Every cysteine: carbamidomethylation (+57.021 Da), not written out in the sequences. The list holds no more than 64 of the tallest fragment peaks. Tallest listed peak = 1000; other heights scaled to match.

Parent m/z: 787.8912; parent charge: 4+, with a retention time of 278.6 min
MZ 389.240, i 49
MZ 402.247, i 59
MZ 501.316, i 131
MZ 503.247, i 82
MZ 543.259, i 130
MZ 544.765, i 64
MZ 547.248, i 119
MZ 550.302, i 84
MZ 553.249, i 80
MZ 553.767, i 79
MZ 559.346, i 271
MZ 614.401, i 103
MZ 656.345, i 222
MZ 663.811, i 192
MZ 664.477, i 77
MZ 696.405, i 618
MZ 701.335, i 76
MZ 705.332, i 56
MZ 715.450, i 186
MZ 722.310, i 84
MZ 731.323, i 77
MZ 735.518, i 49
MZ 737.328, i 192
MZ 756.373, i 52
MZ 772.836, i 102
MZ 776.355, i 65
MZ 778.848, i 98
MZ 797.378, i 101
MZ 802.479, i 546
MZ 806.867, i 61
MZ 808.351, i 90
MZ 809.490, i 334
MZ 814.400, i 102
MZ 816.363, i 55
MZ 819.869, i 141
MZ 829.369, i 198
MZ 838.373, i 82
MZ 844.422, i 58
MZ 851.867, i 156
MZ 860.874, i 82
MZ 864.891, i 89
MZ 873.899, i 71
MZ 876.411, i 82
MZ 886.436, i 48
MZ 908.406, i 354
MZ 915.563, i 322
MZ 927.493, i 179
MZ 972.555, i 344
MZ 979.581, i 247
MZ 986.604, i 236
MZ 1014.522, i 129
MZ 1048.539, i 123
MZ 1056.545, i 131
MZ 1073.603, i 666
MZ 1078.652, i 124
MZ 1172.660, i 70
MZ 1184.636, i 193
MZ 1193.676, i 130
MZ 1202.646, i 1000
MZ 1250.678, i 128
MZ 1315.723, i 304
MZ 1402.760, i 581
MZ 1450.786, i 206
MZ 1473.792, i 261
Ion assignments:
* 389.240 = y3
* 559.346 = y5
* 696.405 = y6
* 809.490 = y7
* 972.555 = y8
* 1073.603 = y9
* 1202.646 = y10
* 1315.723 = y11
* 1402.760 = y12
* 1473.792 = y13
* 543.259 = b6
* 656.345 = b7
* 503.247 = b10²⁺
* 553.767 = b11²⁺
* 663.811 = b13²⁺
* 737.328 = b14²⁺
* 838.373 = b16²⁺
* 873.899 = b17²⁺
* 1184.636 = y10-H2O
* 544.765 = b11-H2O²⁺
* 778.848 = b15-H2O²⁺
* 829.369 = b16-H2O²⁺
* 864.891 = b17-H2O²⁺
* 908.406 = b18-H2O²⁺
Candidates: {"LPAM[+15.9949]GGIPHDTYGM[+15.9949]TTASIETYIHGILEK": "99%"}
PTMs: oxidation on M4 and oxidation on M14
Calculated mass: 3147.5257 Da
Matched intensity: 57%
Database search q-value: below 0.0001

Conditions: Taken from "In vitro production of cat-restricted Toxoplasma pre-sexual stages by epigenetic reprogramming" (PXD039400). Species in the dataset: Homo sapiens and Toxoplasma gondii RH. The sample: strain: RH AP2XII-1 mAID / AP2XI-2 mAID; material: infected human foreskin fibroblast cells; genotype: AP2XII-1 and AP2XI-2 conditional double knockdown (auxin-inducible degron); treatment: indole-3-acetic acid (AP2 depletion); time: 48 h; medium: DMEM with 10% fetal bovine serum. Enzyme used for proteolysis: trypsin. Note that the instrument was Q Exactive HF.